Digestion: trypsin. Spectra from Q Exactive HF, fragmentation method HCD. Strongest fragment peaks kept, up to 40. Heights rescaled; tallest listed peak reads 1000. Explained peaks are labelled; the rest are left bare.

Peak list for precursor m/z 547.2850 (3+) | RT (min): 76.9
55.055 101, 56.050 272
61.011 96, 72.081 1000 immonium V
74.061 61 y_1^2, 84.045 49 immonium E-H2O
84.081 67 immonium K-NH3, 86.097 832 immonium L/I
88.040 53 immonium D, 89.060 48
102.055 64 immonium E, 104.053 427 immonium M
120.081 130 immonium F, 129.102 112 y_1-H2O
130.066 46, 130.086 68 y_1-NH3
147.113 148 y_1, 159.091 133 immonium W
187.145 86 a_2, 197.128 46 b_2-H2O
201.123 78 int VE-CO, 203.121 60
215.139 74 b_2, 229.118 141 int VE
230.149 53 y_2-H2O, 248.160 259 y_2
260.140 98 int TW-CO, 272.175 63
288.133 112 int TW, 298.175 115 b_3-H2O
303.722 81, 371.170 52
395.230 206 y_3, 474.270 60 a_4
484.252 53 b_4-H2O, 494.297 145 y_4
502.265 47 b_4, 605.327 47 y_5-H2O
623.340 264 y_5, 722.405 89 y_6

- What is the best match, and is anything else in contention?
  * ITTWIGDMVEVFTK, secure

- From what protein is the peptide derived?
  PTS_EIIC_2 domain (Does not regulate perfringolysin expression) (PfoR) (R53137_KAKDMLNK_01047, A0ABM9MWU8), residues 189 to 202 (not unique: other genes encoding it, 1).